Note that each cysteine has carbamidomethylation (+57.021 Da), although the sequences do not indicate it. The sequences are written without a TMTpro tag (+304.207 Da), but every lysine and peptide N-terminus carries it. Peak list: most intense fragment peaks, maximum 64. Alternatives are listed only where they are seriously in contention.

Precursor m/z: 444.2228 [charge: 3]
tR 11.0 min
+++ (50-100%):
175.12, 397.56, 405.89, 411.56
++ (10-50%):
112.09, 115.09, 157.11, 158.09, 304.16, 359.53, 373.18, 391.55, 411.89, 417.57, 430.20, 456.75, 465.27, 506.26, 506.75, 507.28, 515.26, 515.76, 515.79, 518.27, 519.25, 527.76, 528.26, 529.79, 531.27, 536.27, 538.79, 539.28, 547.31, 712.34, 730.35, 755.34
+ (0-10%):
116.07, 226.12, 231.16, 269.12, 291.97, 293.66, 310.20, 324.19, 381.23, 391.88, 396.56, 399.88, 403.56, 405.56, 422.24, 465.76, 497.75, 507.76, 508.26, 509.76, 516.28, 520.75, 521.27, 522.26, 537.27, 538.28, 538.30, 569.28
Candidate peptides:
1. RGERGS[Phospho]ER, probability 0.99
Mods: phosphorylation on S6
Calculated mass: 1329.6475 Da
Error: -0.7 ppm
Explained intensity: 29%
Bonds covered: 4 of 7
Protein: U1 small nuclear ribonucleoprotein 70 kDa (SNRNP70, P08621)
Residues: 380-387
Protein's organism: Homo sapiens
Peak identities: 112.09 (imm(R-NH3)) | 157.11 (y1-H2O) | 158.09 (y1-NH3) | 175.12 (y1) | 231.16 (b1²⁺) | 293.66 (y5-H3PO4²⁺) | 304.16 (y2) | 324.19 (b3²⁺) | 373.18 (y3-H3PO4) | 411.56 (p-H3PO4³⁺) | 422.24 (b5-NH3²⁺) | 430.20 (y4-H3PO4) | 465.27 (b6-H3PO4²⁺) | 529.79 (b7-H3PO4²⁺)

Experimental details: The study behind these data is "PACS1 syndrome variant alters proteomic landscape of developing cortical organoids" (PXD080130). Source species: Homo sapiens. Conditions of this sample: material: cortical organoids. Enzyme used for proteolysis: trypsin. Mass spectrometer: Orbitrap Fusion Lumos. Fragmentation method: HCD.